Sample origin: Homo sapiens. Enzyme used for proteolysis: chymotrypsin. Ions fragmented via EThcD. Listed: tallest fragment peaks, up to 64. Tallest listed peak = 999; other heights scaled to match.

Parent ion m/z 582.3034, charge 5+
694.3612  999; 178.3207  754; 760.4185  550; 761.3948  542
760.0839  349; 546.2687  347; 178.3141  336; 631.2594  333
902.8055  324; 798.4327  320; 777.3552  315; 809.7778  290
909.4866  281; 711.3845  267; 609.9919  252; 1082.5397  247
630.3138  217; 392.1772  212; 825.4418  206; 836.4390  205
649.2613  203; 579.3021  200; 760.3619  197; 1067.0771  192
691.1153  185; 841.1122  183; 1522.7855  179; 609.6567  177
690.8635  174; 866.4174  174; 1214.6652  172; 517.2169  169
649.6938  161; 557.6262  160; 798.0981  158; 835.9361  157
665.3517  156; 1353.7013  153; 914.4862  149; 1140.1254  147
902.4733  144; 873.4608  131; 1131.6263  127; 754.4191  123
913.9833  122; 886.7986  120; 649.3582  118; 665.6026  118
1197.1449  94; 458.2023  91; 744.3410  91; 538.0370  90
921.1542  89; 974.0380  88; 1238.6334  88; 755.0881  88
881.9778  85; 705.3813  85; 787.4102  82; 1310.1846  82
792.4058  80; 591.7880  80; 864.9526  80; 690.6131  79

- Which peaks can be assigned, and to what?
  392.1772 c4
517.2169 z4
546.2687 c9²⁺
557.6262 c15³⁺
609.6567 c17³⁺
609.9919 c17³⁺ M+1
630.3138 c11²⁺
631.2594 z5
649.2613 c6
649.3582 z18³⁺
649.6938 z18³⁺ M+1
694.3612 c12²⁺
711.3845 z19³⁺
744.3410 z6
760.0839 c21³⁺
760.3619 y6
760.4185 c21³⁺ M+1
761.3948 z14²⁺
777.3552 c7
798.0981 c22³⁺
798.4327 c22³⁺ M+1
825.4418 z15²⁺
835.9361 c15²⁺
836.4390 c15²⁺ M+1
841.1122 c23³⁺
881.9778 y16²⁺
886.7986 c24³⁺
902.4733 z24³⁺
902.8055 z24³⁺ M+1
909.4866 z17²⁺
913.9833 c17²⁺
914.4862 c17²⁺ M+1
1082.5397 z9
1238.6334 z11
1522.7855 z14+H

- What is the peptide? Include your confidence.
  EGSTC(cam)PKWKAPKSPVGVQPILNEHTF
Match confidence: very strong, 99%
Lower-ranked matches: none